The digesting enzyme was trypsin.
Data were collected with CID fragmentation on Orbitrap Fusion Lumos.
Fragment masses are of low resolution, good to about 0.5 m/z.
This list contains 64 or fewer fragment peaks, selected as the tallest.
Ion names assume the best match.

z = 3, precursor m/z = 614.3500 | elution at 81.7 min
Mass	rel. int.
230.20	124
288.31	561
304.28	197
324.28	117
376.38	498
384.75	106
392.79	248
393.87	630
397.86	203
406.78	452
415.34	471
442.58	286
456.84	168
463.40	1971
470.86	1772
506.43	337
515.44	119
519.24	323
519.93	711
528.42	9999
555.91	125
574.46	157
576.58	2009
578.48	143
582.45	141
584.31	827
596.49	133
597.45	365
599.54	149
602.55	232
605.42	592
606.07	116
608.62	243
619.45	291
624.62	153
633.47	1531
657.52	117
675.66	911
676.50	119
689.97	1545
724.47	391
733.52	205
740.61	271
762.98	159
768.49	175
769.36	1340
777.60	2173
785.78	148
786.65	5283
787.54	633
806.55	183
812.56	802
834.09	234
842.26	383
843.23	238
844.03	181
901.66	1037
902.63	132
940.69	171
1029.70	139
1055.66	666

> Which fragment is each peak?
y1 +K[TMT6plex] 376.38
y2 +S 463.40
y3 +L 576.58
y5 +PL 786.65
y5++ 393.87
y6 +D 901.66
y7 +Q 1029.70
y8++ +H 584.31
b4 675.66
b5 +H 812.56
b5++ 406.78
b6++ +Q 470.86
b7 +D 1055.66
b7++ 528.42
b9++ +PL 633.47
b10++ +L 689.97
b11++ +S 733.52
y6-H2O++ 442.58
y7-H2O++ 506.43
b11-H2O++ 724.47
b4 M+1 676.50
y5 M+1 787.54
y6 M+1 902.63

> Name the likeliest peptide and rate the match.
[TMT6plex]-IC[Carbamidomethyl]ATHQDPLLSK[TMT6plex]
Match confidence: almost certain, 99%
Next best: n/a

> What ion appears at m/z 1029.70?
m/z 1029.70: y7, the last 7 residues (QDPLLSK), charge 1+.